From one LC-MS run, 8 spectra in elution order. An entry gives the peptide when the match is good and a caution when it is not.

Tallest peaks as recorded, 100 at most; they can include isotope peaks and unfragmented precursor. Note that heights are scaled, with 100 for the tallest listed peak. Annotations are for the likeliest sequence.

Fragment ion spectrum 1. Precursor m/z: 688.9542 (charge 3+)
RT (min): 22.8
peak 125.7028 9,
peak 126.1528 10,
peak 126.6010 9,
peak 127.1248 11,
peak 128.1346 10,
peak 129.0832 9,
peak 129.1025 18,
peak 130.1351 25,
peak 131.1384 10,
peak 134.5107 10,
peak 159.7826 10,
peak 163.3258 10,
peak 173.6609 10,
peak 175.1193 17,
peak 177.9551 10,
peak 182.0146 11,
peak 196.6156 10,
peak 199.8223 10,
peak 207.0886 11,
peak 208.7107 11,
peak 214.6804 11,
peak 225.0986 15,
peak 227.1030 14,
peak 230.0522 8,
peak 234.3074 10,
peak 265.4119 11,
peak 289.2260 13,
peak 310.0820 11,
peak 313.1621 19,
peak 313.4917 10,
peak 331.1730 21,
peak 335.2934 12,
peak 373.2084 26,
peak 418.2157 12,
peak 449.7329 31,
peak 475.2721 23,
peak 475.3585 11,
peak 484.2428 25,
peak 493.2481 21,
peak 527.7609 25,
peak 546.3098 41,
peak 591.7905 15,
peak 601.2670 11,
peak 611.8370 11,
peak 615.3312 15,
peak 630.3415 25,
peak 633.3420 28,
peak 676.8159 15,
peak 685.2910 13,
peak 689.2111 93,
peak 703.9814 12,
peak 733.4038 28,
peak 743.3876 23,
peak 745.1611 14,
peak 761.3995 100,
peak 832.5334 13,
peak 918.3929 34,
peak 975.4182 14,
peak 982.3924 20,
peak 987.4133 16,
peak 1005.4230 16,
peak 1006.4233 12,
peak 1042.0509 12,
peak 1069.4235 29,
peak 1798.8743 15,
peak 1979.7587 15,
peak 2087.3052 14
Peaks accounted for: y1 175.12, b3 475.27, b4 546.31, b5 633.34, b6 761.40, b7 2+ 449.73, b8 2+ 493.25, y3-H2O 331.17, y9-H3PO4 982.39, y10-H3PO4 1069.42, b5-H2O 615.33, b6-H2O 743.39, b8-H2O 2+ 484.24, b9-H3PO4 2+ 527.76, b10-H3PO4 2+ 591.79, a6 733.40, internal HS-H2O 207.09, internal HS 225.10, tag reporter 127.12, tag reporter 128.13, tag reporter 130.14, tag reporter 131.14
Possible sequences:
* [+229.1629]-SSAASQHSS[+79.9663]QM[+15.9949]SSDSSR [40%]
* [+229.1629]-SSAASQHSSQM[+15.9949]SSDSS[+79.9663]R [30%]
* [+229.1629]-SSAASQHSSQM[+15.9949]SSDS[+79.9663]SR [20%]
Too few site-determining ions to place the modification firmly.

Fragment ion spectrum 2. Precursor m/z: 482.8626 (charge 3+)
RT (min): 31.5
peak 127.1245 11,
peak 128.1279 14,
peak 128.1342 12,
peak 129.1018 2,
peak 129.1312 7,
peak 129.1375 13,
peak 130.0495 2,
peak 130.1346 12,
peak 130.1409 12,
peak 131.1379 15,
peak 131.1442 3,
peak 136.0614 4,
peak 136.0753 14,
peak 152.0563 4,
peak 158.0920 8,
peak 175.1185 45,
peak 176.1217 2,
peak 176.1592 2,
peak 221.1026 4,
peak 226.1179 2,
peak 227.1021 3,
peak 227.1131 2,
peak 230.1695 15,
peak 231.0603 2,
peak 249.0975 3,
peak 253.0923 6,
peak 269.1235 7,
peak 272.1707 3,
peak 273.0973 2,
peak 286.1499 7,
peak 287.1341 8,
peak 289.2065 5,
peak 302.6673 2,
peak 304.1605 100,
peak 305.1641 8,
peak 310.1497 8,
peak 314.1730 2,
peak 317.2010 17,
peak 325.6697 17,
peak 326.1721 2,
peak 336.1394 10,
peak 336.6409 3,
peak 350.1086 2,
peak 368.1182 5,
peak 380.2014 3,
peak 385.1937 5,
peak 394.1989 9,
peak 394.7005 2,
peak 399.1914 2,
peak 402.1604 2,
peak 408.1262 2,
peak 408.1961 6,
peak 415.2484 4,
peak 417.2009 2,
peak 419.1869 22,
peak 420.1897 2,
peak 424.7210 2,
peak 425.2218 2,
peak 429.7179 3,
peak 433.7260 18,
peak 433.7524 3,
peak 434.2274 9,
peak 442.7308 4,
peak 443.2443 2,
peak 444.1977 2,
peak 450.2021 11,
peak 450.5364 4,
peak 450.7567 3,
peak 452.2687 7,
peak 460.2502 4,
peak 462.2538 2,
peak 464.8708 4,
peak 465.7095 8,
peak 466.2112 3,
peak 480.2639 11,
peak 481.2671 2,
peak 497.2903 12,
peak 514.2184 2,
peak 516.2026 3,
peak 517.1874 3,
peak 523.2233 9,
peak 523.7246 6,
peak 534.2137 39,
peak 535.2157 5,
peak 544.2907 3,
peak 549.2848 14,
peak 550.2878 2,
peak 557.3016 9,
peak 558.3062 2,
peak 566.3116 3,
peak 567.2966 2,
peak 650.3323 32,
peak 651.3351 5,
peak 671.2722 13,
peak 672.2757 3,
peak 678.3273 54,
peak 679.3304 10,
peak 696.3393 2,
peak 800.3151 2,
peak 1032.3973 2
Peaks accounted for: y1 175.12, y2 304.16, y3 419.19, y4 534.21, y5 671.27, y5 2+ 336.14, y6 800.32, b1 317.20, b2 480.26, y1-NH3 158.09, y2-H2O 286.15, y2-NH3 287.13, y3-NH3 402.16, y4-H2O 516.20, y4-NH3 517.19, y8-H3PO4 1032.40, b2-H2O 462.25, b3-H3PO4 549.28, b4-H3PO4 678.33, b5-H3PO4 2+ 408.20, b6-H3PO4 2+ 465.71, b7-H3PO4 2+ 523.22, a1 289.21, a2 452.27, p-H3PO4 3+ 450.20, internal DD 231.06, internal HD 253.09, internal HDD 368.12, Y immonium 136.08, cleaved tag 230.17, tag reporter 127.12, tag reporter 128.13, tag reporter 128.13, tag reporter 129.13, tag reporter 129.14, tag reporter 130.13, tag reporter 130.14, tag reporter 131.14, tag reporter 131.14, y1 13C 176.12, y2 13C 305.16, y5 2+ 13C 336.64, y3 13C 420.19, p-H3PO4 3+ 13C 450.54, b6-H3PO4 2+ 13C 466.21, b2 13C 481.27, b7-H3PO4 2+ 13C 523.72, y4 13C 535.22, b3-H3PO4 13C 550.29, y5 13C 672.28, b4-H3PO4 13C 679.33
Possible sequences:
* [+229.1629]-SYS[+79.9663]EHDDER [99%]

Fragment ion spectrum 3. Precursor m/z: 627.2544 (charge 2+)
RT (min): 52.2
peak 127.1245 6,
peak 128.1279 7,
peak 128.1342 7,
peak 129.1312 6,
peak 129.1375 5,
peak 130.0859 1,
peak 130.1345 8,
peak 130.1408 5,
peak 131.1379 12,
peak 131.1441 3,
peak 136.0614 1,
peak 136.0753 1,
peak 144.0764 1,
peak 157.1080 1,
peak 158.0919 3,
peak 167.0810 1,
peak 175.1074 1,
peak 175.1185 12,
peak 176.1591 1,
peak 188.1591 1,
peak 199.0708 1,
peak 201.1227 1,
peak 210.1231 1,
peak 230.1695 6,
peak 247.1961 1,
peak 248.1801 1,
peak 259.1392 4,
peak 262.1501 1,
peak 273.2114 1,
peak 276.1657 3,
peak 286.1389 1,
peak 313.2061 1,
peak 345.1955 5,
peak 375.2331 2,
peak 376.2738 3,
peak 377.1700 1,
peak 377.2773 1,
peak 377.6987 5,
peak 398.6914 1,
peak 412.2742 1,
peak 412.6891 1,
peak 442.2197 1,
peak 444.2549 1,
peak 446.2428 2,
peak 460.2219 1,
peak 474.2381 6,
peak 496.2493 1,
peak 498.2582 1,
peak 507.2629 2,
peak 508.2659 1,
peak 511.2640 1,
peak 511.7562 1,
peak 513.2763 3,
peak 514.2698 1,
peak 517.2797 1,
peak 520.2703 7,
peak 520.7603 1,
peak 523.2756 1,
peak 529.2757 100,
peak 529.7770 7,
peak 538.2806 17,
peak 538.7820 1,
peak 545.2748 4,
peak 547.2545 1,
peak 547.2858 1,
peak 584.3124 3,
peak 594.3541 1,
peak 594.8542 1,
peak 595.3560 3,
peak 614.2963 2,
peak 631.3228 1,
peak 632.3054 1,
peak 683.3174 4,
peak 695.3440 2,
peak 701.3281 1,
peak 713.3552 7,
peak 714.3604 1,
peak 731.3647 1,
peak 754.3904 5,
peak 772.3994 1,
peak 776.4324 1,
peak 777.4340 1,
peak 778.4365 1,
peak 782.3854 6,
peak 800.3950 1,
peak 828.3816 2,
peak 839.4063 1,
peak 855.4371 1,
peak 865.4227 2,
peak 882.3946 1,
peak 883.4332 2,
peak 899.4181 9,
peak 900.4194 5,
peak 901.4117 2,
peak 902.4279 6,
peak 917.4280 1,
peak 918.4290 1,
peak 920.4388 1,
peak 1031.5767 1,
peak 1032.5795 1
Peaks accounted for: y1 175.12, y2 276.17, y3 375.23, b1 345.20, b2 474.24, b3 545.27, y1-H2O 157.11, y1-NH3 158.09, y2-NH3 259.14, y4-H3PO4 444.25, b4-H3PO4 614.30, a2 446.24, a3 517.28, cleaved tag 230.17, tag reporter 127.12, tag reporter 128.13, tag reporter 128.13, tag reporter 129.13, tag reporter 129.14, tag reporter 130.13, tag reporter 130.14, tag reporter 131.14, tag reporter 131.14
Possible sequences:
* [+229.1629]-DEAS[+79.9663]S[+79.9663]VTR [90%]
* [+229.1629]-DEAS[+79.9663]SVT[+79.9663]R [5%]
Too few site-determining ions to place the modification firmly.

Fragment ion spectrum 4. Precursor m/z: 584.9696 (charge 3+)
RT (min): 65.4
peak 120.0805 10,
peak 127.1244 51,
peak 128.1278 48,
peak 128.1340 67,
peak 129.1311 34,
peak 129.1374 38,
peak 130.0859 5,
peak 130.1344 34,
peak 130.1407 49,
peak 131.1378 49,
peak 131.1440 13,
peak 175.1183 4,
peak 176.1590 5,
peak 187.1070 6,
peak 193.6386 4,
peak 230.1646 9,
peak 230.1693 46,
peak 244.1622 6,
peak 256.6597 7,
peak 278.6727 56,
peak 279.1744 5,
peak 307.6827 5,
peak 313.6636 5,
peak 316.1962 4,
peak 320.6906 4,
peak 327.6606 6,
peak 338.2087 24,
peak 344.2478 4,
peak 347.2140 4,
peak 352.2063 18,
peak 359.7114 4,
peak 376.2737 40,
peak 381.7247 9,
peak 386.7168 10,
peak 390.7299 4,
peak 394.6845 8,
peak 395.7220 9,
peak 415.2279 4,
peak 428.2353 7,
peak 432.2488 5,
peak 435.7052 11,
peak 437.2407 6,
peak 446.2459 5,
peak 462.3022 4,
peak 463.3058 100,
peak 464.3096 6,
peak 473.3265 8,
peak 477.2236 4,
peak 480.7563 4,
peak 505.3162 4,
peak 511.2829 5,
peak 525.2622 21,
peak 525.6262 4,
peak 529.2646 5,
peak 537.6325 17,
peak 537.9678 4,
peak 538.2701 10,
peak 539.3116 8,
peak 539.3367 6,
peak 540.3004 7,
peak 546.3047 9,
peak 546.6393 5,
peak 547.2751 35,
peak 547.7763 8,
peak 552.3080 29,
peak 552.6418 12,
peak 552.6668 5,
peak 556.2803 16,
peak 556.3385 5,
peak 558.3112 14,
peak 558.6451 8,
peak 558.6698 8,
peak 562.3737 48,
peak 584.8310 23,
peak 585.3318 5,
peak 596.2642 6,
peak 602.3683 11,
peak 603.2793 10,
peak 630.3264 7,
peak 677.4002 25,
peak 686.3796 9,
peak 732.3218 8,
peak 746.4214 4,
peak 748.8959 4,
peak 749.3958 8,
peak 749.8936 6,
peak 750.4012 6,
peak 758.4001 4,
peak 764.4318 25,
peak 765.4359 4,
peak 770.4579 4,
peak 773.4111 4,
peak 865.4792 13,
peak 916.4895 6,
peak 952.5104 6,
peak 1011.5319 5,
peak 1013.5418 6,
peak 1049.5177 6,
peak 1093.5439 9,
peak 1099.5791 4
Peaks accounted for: y1 376.27, y2 463.31, y3 562.37, y4 677.40, y5 764.43, y6 865.48, y7 952.51, y8 1099.58, b1 2+ 193.64, b2 2+ 244.16, b3 2+ 327.66, b8 2+ 596.26, y5-H2O 746.42, b3-H3PO4 556.34, b3-H3PO4 2+ 278.67, b4-H3PO4 2+ 352.21, b5-H3PO4 2+ 395.72, b5-H2O 2+ 435.71, b6-H3PO4 2+ 446.25, b8-H3PO4 1093.54, b8-H3PO4 2+ 547.28, p-H3PO4 3+ 552.31, internal VS 187.11, F immonium 120.08, cleaved tag 230.17, tag reporter 127.12, tag reporter 128.13, tag reporter 128.13, tag reporter 129.13, tag reporter 129.14, tag reporter 130.13, tag reporter 130.14, tag reporter 131.14, tag reporter 131.14, b3-H3PO4 2+ 13C 279.17, y2 13C 464.31, b8-H3PO4 2+ 13C 547.78, p-H3PO4 3+ 13C 552.64, y5 13C 765.44
Possible sequences:
* [+229.1629]-RTS[+79.9663]FSTSDVSK[+229.1629] [98%]

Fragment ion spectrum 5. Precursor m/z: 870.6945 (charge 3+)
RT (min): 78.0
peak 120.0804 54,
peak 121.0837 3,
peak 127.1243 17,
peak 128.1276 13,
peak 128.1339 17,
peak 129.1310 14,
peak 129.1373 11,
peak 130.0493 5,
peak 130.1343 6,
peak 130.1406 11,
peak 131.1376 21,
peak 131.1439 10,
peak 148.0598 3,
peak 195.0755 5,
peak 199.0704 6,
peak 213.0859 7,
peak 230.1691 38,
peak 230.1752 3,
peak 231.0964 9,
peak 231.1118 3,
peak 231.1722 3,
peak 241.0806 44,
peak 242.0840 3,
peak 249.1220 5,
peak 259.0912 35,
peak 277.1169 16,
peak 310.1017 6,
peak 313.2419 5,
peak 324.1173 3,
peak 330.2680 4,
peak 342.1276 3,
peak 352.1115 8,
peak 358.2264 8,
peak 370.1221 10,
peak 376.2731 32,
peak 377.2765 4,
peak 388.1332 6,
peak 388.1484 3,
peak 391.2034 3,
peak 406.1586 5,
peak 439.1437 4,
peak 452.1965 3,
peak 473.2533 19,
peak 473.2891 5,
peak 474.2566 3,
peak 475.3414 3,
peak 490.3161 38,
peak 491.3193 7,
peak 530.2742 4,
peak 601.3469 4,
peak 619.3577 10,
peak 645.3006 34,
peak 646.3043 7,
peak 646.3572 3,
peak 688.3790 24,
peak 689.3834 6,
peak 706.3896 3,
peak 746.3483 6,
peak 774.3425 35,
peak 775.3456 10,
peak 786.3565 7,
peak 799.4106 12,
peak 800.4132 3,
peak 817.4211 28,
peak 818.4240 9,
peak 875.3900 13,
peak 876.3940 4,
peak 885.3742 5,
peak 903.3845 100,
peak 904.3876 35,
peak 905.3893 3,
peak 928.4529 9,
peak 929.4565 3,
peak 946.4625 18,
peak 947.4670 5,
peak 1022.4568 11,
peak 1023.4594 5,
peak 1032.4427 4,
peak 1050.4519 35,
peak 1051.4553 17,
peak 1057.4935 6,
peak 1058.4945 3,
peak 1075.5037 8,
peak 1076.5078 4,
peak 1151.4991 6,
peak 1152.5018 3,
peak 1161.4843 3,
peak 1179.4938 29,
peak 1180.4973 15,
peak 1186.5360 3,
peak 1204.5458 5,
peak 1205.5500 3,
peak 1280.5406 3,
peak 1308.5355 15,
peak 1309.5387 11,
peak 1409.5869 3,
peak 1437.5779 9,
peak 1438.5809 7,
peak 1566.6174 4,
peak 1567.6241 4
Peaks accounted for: y1 376.27, y2 490.32, y3 619.36, y4 786.36, b1 358.23, b2 473.25, b3 530.27, b4 645.30, b5 774.34, b6 903.38, b7 1050.45, b8 1179.49, b9 1308.54, b10 1437.58, b11 1566.62, y2-NH3 473.29, y3-H2O 601.35, y4-H3PO4 688.38, y5-H3PO4 817.42, y6-H3PO4 946.46, y7-H3PO4 1075.50, y8-H3PO4 1204.55, b6-H2O 885.37, b7-H2O 1032.44, b8-H2O 1161.48, a5 746.35, a6 875.39, a7 1022.46, a8 1151.50, a9 1280.54, a10 1409.59, internal EE-CO 231.10, internal EE-H2O 241.08, internal EF-CO 249.12, internal EE 259.09, internal EF 277.12, internal EEE-H2O 370.12, internal EEE 388.13, internal EEF-H2O 388.15, internal EEF 406.16, F immonium 120.08, cleaved tag 230.17, tag reporter 127.12, tag reporter 128.13, tag reporter 128.13, tag reporter 129.13, tag reporter 129.14, tag reporter 130.13, tag reporter 130.14, tag reporter 131.14, tag reporter 131.14, F immonium 13C 121.08, internal EE-H2O 13C 242.08, y1 13C 377.28, b2 13C 474.26, y2 13C 491.32, b4 13C 646.30, y4-H3PO4 13C 689.38, b5 13C 775.35, y5-H3PO4 13C 818.42, a6 13C 876.39, b6 13C 904.39, b6 13C2 905.39, y6-H3PO4 13C 947.47, a7 13C 1023.46, b7 13C 1051.46, y7-H3PO4 13C 1076.51, a8 13C 1152.50, b8 13C 1180.50, y8-H3PO4 13C 1205.55, b9 13C 1309.54, b10 13C 1438.58, b11 13C 1567.62
Possible sequences:
* [+229.1629]-QDGDEEFEEEEEES[+79.9663]ENK[+229.1629] [99%]

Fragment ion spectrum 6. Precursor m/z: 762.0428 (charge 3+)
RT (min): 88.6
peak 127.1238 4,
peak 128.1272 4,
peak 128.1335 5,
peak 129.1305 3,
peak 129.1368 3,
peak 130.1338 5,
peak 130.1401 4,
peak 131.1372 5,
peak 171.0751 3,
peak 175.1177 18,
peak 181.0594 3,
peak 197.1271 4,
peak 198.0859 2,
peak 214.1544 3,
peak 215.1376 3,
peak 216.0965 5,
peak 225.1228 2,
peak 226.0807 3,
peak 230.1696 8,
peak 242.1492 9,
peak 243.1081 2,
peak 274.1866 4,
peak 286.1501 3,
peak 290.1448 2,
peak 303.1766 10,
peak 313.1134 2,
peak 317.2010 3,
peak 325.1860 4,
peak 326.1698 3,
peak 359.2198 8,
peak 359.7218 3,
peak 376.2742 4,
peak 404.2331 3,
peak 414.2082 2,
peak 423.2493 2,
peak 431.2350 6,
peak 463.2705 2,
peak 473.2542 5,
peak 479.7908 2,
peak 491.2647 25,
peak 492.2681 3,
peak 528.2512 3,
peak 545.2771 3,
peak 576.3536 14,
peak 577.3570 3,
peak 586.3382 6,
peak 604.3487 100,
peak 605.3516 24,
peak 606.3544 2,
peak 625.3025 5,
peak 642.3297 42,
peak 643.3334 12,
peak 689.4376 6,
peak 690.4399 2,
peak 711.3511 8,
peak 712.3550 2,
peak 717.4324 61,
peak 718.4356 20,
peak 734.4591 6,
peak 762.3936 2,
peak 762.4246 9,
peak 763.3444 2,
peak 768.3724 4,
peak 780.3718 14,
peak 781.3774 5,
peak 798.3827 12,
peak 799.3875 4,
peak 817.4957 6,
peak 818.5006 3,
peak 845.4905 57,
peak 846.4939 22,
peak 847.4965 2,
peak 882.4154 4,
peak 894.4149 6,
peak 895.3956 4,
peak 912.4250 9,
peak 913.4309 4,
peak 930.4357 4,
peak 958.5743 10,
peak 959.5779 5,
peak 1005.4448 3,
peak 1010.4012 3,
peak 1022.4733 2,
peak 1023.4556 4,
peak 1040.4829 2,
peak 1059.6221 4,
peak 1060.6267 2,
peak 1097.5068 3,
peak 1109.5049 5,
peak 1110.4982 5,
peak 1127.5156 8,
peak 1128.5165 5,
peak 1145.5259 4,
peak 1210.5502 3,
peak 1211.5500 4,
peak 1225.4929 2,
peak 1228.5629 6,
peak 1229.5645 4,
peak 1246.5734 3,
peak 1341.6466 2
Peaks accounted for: y1 175.12, y2 303.18, y3 431.24, y4 545.28, y5 642.33, y8 1010.40, y10 1225.49, b1 317.20, b2 404.23, b3 491.26, b4 604.35, b5 717.43, b6 845.49, b7 958.57, b8 1059.62, y2-NH3 286.15, y3-NH3 414.21, y4-NH3 528.25, y5-NH3 625.30, y6-H3PO4 711.35, y7-H3PO4 798.38, y8-H3PO4 912.43, y9-H3PO4 1040.48, y10-H3PO4 1127.52, y11-H3PO4 1228.56, y12-H3PO4 1341.65, b3-H2O 473.25, b4-H2O 586.34, a3 463.27, a4 576.35, a5 689.44, a6 817.50, internal LT-H2O 197.13, internal SQ-H2O 198.09, internal IQ-CO 214.15, internal LT 215.14, internal SQ 216.10, internal IQ 242.15, internal QN 243.11, cleaved tag 230.17, tag reporter 127.12, tag reporter 128.13, tag reporter 128.13, tag reporter 129.13, tag reporter 129.14, tag reporter 130.13, tag reporter 130.14, tag reporter 131.14, b3 13C 492.27, a4 13C 577.36, b4 13C 605.35, b4 13C2 606.35, y5 13C 643.33, a5 13C 690.44, y6-H3PO4 13C 712.36, b5 13C 718.44, y7-H3PO4 13C 799.39, a6 13C 818.50, b6 13C 846.49, b6 13C2 847.50, y8-H3PO4 13C 913.43, b7 13C 959.58, b8 13C 1060.63, y10-H3PO4 13C 1128.52, y11-H3PO4 13C 1229.56
Possible sequences:
* [+229.1629]-SSSLIQLTSQNSS[+79.9663]PNQQR [95%]

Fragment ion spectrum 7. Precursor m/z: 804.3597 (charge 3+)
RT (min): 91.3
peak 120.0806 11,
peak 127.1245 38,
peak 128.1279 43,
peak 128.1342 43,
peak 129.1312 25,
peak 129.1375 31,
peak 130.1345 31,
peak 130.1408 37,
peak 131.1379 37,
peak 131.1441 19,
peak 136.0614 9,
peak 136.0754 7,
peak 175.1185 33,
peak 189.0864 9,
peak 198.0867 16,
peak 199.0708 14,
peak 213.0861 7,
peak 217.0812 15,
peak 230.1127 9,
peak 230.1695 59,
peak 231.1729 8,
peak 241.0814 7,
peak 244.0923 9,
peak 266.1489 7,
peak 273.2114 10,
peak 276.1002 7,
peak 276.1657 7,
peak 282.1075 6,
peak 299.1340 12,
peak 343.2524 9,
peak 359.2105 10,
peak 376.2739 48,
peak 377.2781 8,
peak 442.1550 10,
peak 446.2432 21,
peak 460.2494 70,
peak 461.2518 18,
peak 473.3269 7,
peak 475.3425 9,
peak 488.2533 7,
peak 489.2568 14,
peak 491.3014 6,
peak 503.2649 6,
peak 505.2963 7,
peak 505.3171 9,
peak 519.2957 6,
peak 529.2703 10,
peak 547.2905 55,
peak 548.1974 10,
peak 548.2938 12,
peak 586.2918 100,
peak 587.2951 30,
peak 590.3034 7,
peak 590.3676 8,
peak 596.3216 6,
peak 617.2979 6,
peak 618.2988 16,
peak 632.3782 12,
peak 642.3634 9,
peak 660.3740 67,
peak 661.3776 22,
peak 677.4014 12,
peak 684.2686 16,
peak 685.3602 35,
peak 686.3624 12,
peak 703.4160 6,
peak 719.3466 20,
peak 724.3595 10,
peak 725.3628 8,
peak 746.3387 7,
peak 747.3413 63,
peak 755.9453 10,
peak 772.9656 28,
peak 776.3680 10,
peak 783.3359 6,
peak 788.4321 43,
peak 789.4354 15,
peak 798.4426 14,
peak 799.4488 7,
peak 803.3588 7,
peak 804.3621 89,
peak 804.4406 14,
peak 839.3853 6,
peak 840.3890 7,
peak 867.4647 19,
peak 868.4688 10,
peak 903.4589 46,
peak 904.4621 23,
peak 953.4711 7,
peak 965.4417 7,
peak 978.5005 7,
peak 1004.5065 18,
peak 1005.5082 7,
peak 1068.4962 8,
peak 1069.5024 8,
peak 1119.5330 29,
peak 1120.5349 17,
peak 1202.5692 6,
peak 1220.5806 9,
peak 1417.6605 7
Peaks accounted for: y1 175.12, y2 276.17, y4 460.25, y6 684.27, y7 783.34, b2 446.24, b3 547.29, b4 660.37, b5 788.43, b6 903.46, b7 1004.51, b8 1119.53, b9 1220.58, y5-H3PO4 529.27, y6-H3PO4 586.29, y7-H3PO4 685.36, y8-H3PO4 798.44, y9-H3PO4 965.44, b4-H2O 642.36, b9-H2O 1202.57, b11-H3PO4 1417.66, a3 519.30, a4 632.38, internal ST 189.09, internal DT-H2O 199.07, internal DT 217.08, internal TQ 230.11, internal QD 244.09, cleaved tag 230.17, tag reporter 127.12, tag reporter 128.13, tag reporter 128.13, tag reporter 129.13, tag reporter 129.14, tag reporter 130.13, tag reporter 130.14, tag reporter 131.14, tag reporter 131.14, cleaved tag 13C 231.17, y4 13C 461.25, b3 13C 548.29, y6-H3PO4 13C 587.30, b4 13C 661.38, y7-H3PO4 13C 686.36, b5 13C 789.44, y8-H3PO4 13C 799.45, b6 13C 904.46, b7 13C 1005.51, b8 13C 1120.53
Possible sequences:
* [+229.1629]-SETIQDTDTQS[+79.9663]LVGS[+79.9663]PSTR [98%]

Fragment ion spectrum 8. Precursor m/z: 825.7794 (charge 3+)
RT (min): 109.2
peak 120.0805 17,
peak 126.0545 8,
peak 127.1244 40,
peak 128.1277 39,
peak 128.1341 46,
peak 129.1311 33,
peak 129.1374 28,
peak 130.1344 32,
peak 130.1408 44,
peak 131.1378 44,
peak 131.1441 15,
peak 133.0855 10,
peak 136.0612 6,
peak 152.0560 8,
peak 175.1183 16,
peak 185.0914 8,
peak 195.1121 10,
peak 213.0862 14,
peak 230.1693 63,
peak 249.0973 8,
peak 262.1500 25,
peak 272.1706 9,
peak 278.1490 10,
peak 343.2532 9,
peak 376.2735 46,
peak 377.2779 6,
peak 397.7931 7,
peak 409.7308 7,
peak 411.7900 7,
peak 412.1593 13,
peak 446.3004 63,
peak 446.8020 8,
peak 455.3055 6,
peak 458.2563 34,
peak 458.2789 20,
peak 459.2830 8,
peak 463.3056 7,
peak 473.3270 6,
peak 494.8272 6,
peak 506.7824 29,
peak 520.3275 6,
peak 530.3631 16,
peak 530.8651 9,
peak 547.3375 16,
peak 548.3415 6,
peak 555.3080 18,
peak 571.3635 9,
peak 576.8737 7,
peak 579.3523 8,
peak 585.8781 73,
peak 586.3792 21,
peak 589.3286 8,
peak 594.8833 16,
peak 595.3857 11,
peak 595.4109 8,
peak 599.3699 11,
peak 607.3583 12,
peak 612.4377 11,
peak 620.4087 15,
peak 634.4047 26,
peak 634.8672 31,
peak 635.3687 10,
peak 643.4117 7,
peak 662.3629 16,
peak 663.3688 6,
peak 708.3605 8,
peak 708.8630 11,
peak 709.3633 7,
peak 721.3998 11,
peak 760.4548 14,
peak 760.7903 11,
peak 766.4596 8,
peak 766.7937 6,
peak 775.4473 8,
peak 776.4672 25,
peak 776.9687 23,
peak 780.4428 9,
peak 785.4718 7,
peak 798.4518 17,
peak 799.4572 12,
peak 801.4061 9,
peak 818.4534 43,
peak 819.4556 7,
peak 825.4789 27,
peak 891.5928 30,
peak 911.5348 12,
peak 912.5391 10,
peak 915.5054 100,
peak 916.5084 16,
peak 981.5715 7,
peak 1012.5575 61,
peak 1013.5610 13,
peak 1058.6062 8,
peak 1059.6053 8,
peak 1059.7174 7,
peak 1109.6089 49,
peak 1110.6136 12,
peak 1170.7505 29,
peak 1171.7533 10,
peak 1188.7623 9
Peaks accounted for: y1 376.27, y2 463.31, y3 520.33, y4 607.36, y5 721.40, y6 818.45, y6 2+ 409.73, y7 915.51, y7 2+ 458.26, y8 1012.56, y8 2+ 506.78, y9 1109.61, y9 2+ 555.31, b1 343.25, b3 612.44, b5 2+ 411.79, b3-NH3 595.41, b6-H3PO4 891.59, b6-H3PO4 2+ 446.30, b7-H3PO4 2+ 494.83, b9-H3PO4 2+ 634.87, b12-H3PO4 2+ 780.44, internal PP 195.11, cleaved tag 230.17, tag reporter 127.12, tag reporter 128.13, tag reporter 128.13, tag reporter 129.13, tag reporter 129.14, tag reporter 130.13, tag reporter 130.14, tag reporter 131.14, tag reporter 131.14, y1 13C 377.28, b6-H3PO4 2+ 13C 446.80, b9-H3PO4 2+ 13C 635.37, y6 13C 819.46, y7 13C 916.51, y8 13C 1013.56, y9 13C 1110.61
Possible sequences:
* [+229.1629]-LLRPLS[+79.9663]PVT[+79.9663]PPPPNSGSK[+229.1629] [99%]

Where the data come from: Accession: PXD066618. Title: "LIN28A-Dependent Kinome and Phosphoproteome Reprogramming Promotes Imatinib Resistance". The analysed material came from Homo sapiens. The protease used was trypsin. Mass spectrometer: Q Exactive Plus. Fragmentation method: HCD.